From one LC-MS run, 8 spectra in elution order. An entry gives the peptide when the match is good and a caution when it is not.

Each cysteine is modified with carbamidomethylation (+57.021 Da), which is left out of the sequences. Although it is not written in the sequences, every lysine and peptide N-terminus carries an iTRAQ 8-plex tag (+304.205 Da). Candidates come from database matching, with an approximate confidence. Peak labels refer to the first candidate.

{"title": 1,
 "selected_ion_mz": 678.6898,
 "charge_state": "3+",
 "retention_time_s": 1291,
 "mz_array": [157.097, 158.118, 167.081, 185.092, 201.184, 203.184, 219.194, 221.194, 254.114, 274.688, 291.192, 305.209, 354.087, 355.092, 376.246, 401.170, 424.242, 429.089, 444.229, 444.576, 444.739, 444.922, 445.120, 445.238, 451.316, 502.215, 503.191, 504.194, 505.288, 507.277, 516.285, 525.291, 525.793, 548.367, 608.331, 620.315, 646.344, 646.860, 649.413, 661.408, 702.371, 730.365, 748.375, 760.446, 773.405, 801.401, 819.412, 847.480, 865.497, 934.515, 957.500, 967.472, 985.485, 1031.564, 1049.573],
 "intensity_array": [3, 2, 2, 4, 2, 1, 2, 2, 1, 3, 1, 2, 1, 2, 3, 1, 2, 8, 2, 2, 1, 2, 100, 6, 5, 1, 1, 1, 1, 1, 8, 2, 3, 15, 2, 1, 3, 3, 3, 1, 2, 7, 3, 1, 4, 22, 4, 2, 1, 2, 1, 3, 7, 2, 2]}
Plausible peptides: unknown

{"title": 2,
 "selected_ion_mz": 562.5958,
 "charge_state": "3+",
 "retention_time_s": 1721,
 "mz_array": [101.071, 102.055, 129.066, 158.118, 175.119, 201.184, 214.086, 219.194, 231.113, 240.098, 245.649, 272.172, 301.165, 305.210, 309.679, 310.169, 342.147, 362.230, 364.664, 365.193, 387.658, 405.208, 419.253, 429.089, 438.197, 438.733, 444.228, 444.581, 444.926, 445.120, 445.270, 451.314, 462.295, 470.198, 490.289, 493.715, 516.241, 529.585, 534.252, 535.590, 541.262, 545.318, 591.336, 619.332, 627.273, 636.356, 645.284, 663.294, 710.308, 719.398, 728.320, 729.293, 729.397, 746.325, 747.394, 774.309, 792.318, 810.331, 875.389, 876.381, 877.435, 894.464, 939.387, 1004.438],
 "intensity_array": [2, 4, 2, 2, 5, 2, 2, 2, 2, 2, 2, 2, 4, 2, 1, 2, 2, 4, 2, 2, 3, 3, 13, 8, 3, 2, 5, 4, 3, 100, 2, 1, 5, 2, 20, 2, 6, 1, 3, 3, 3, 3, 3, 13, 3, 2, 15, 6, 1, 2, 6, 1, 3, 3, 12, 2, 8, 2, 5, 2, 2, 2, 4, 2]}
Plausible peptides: unidentified

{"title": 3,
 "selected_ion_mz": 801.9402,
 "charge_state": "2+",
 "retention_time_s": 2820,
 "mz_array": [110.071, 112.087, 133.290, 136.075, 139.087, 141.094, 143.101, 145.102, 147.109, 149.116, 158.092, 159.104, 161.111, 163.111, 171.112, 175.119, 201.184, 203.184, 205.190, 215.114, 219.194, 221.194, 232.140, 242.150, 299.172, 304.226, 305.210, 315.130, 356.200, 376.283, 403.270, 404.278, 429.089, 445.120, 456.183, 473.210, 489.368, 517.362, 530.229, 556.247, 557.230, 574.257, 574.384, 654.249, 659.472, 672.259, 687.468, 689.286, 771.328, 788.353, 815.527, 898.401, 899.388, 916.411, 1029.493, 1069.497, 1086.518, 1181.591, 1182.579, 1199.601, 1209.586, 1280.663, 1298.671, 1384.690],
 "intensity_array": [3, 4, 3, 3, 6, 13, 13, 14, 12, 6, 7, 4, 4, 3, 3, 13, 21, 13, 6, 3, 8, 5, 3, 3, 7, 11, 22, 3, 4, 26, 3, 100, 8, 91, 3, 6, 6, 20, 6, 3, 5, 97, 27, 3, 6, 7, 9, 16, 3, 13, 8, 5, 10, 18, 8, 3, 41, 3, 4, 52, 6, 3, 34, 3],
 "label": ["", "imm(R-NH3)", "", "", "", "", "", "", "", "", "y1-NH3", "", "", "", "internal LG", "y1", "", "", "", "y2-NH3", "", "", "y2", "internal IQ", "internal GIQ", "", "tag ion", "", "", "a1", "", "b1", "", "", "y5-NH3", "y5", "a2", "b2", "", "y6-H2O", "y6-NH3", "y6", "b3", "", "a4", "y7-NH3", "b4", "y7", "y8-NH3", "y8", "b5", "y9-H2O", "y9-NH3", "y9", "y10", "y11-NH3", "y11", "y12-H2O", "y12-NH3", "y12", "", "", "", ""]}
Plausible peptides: {"VLGIQVDTD[-18.0106]GSGR": 0.45, "VLGIQVDTDGS[-18.0106]GR": 0.40}
Positional isomers that this scan does not fully resolve.

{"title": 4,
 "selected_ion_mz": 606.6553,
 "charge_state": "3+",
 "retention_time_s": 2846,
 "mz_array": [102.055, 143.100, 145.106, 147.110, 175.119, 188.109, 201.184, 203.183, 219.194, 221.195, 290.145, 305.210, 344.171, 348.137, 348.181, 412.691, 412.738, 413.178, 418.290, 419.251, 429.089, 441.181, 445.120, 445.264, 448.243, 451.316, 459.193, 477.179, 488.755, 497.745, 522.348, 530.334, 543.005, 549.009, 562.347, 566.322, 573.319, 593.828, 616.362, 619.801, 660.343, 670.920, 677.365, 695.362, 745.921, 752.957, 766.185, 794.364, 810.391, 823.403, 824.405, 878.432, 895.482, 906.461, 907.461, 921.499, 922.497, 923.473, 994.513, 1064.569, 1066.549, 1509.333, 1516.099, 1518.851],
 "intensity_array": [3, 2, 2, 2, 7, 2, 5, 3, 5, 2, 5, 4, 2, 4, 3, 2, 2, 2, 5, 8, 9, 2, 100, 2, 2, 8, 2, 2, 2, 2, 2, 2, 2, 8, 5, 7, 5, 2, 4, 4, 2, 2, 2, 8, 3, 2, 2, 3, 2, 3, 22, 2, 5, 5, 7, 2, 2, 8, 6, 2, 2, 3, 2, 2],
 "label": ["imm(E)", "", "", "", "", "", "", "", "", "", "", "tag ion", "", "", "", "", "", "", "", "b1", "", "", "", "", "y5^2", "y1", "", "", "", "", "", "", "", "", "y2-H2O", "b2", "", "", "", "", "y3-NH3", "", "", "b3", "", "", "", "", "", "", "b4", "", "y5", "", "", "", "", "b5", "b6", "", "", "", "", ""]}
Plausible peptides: {"NFEEVAFD[-18.0106]EK": 0.55, "NFEEVAFDE[-18.0106]K": 0.35}
Positional isomers that this scan does not fully resolve.

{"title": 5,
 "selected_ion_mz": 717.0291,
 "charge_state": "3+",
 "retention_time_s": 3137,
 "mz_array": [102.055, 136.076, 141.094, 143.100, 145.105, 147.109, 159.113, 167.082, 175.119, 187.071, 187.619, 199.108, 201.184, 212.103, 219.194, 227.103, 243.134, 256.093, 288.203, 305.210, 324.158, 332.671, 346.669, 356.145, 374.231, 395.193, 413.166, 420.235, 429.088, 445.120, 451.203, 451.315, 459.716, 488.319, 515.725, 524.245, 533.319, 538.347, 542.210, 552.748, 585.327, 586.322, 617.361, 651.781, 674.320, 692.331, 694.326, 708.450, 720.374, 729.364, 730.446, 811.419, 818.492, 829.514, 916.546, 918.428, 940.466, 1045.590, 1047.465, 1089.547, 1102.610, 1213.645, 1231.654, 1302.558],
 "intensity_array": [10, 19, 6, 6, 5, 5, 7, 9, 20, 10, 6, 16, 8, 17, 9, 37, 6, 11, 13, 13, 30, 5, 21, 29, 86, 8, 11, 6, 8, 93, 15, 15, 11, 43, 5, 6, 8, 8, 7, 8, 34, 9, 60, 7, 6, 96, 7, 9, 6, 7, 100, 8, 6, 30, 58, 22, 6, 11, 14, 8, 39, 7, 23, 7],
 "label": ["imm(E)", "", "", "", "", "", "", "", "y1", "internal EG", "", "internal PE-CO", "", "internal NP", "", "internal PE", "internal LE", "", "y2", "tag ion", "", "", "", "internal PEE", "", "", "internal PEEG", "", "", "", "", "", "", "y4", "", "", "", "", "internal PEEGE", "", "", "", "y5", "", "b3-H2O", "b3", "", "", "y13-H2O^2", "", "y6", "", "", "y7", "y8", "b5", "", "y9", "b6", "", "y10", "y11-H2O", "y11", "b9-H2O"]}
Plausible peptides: {"CP[+15.9949]NPEEGESVLELSLR": 0.75}

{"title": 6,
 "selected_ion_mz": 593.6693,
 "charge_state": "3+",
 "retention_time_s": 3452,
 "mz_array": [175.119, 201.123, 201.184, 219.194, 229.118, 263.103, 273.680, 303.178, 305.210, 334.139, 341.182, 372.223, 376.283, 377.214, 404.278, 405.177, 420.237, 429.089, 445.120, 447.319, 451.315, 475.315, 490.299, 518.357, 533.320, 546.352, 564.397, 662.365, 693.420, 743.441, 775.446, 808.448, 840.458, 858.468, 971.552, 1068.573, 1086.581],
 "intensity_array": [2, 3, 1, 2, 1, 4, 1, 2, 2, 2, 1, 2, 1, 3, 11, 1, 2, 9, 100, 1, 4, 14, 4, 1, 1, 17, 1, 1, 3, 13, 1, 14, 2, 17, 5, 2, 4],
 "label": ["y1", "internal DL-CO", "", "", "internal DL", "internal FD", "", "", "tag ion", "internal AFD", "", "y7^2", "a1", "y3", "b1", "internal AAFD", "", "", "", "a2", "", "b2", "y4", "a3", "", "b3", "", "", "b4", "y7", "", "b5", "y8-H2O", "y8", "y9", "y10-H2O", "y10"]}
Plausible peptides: {"VAAFDLDGT[-18.0106]LITTR": 0.85}
Modifications: dehydration on T9

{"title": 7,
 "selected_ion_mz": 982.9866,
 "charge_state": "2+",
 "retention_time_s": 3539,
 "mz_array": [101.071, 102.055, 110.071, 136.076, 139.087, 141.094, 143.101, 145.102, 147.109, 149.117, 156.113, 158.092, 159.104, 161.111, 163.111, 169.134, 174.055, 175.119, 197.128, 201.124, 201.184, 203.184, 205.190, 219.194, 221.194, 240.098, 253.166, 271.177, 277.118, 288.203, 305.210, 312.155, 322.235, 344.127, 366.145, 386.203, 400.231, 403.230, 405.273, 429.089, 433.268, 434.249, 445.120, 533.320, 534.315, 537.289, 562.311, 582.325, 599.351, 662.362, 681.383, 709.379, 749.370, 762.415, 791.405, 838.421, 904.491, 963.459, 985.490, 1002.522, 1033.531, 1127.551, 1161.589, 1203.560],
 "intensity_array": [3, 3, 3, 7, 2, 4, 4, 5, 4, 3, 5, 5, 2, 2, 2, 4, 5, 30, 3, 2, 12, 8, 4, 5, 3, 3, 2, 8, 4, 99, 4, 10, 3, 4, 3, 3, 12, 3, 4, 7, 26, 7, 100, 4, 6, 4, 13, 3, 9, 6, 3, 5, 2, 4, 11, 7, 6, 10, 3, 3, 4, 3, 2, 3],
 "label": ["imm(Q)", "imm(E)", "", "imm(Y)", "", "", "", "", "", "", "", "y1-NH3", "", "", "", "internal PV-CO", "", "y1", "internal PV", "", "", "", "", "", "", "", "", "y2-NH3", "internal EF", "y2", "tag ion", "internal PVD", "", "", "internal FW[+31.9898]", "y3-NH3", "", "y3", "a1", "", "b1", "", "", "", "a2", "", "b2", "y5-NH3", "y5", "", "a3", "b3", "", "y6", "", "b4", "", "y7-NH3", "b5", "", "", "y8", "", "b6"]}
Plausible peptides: {"QEFEFW[+31.9898]YPVDLR": 0.90}
Modifications: dioxidation on W6

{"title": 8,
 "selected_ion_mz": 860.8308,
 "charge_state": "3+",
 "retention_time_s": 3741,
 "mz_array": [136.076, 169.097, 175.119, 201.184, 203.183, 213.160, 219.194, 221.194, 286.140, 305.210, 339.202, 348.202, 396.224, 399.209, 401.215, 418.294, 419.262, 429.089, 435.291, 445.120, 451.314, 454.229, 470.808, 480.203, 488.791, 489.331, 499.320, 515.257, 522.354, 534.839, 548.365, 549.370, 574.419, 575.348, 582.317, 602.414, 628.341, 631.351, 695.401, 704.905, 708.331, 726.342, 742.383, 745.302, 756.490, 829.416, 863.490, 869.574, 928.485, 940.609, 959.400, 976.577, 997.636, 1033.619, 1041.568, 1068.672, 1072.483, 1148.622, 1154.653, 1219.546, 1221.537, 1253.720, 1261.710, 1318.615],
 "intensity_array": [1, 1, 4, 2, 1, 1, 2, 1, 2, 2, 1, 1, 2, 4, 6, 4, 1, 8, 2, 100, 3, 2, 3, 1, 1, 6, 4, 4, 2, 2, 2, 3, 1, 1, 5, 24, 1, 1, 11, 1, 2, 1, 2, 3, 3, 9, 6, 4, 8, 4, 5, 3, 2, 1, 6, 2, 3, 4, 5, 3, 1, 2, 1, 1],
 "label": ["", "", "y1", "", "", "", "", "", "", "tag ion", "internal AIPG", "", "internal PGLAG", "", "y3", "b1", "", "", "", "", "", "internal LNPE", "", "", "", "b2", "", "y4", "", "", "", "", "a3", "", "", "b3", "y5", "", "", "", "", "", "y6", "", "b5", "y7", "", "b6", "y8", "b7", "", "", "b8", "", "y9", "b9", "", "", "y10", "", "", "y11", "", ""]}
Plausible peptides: {"IAIPGLAGAGNSVLLVSNLNPER selected as M+1": 0.90}
Modifications: only the fixed ones

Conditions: Species of origin: Rattus rattus. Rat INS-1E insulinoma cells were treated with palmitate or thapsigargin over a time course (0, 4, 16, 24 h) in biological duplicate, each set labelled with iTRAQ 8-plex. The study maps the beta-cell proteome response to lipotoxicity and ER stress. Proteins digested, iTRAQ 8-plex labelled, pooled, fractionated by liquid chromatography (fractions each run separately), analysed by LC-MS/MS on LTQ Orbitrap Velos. Sample conditions: material: INS-1E insulinoma cells; strain: INS-1E. Cleavage enzyme: trypsin. These are HCD spectra acquired on LTQ Orbitrap Velos.